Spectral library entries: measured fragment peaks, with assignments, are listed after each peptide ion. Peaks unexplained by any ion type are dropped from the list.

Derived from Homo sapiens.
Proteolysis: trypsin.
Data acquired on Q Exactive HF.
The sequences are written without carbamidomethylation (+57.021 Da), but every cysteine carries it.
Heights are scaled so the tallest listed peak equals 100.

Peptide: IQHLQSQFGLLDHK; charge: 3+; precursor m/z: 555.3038
110.072:65 immonium H, 120.081:100 immonium F, 129.103:10 y1-H2O, 130.087:7 y1-NH3, 147.114:13 y1, 198.088:6 int(QS-H2O), 216.099:14 int(QS), 223.156:14 int(HL-CO),
225.125:9 b2-NH3, 242.151:12 b2, 251.151:23 int(HL), 253.094:15 int(DH), 266.126:6 int(QH), 266.162:25 y2-H2O, 284.173:74 y2, 310.681:9 b5++,
341.699:6 y6++, 345.194:6 b6-H2O++, 354.199:10 b6++, 361.199:12 b3-H2O, 362.183:6 b3-NH3, 366.179:8 int(LDH), 379.211:54 b3, 381.189:8 y3-H2O,
399.200:21 y3, 415.234:5 y7++, 492.296:19 b4, 494.273:8 y4-H2O, 507.268:7 int(QHLQ), 512.284:34 y4, 620.354:24 b5, 625.369:17 y5,
664.382:12 y6-H2O, 682.391:73 y6, 689.376:11 b6-H2O, 707.388:15 b6, 711.881:8 y12++, 811.448:8 y7-H2O, 817.436:10 b7-H2O, 829.460:47 y7,
835.443:18 b7, 940.491:9 y8-NH3, 1039.527:6 b9, 1044.554:10 y9
Probability correct: 0.99

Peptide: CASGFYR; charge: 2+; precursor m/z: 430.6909
112.087:15 immonium R-NH3, 120.081:39 immonium F, 133.043:49 a1, 136.076:47 immonium Y, 158.093:25 y1-NH3, 175.120:100 y1, 204.081:58 a2, 232.077:12 b2,
321.157:14 y2-NH3, 338.183:11 y2, 542.273:20 y4, 629.307:72 y5, 700.346:26 y6
Probability correct: 0.99

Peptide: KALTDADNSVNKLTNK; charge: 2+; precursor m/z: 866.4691
129.103:68 y1-H2O, 147.113:11 y1, 185.130:8 int(AL), 200.140:12 b2, 243.146:10 y2-H2O, 244.130:6 y2-NH3, 261.157:27 y2, 295.214:12 b3-H2O,
313.225:18 b3, 362.205:34 y3, 396.265:8 b4-H2O, 414.275:8 b4, 475.292:19 y4, 529.302:16 b5, 603.381:10 y5, 677.363:6 b13-NH3++,
685.869:7 b13++, 715.366:18 b7, 717.434:13 y6, 766.899:14 y14++, 793.418:9 b15++, 802.423:100 y15++, 829.415:6 b8, 857.465:18 p-H2O++,
857.964:50 p-NH3++, 903.532:7 y8, 997.493:6 b10-H2O, 1015.517:11 b10, 1017.573:16 y9, 1129.554:11 b11, 1132.602:13 y10, 1203.640:19 y11,
1257.641:10 b12, 1318.666:17 y12, 1352.734:7 b13-H2O, 1353.709:8 b13-NH3, 1370.732:9 b13, 1371.728:11 b13 13C, 1402.699:6 y13-NH3, 1419.721:19 y13,
1471.783:6 b14, 1532.797:7 y14, 1603.852:7 y15
Probability correct: 0.99

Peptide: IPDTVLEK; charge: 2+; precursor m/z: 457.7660
129.103:51 y1-H2O, 130.087:24 y1-NH3, 147.114:36 y1, 183.150:21 a2, 211.145:14 b2, 258.145:14 y2-H2O, 276.158:13 y2, 296.125:12 int(PDT-H2O),
314.137:19 int(PDT), 316.152:9 int(DTV), 389.242:26 y3, 392.220:13 y7-H2O++, 401.224:100 y7++, 413.206:22 int(PDTV), 498.296:15 a5, 526.292:13 b5,
589.359:27 y5, 704.386:56 y6, 801.446:87 y7
Probability correct: 0.99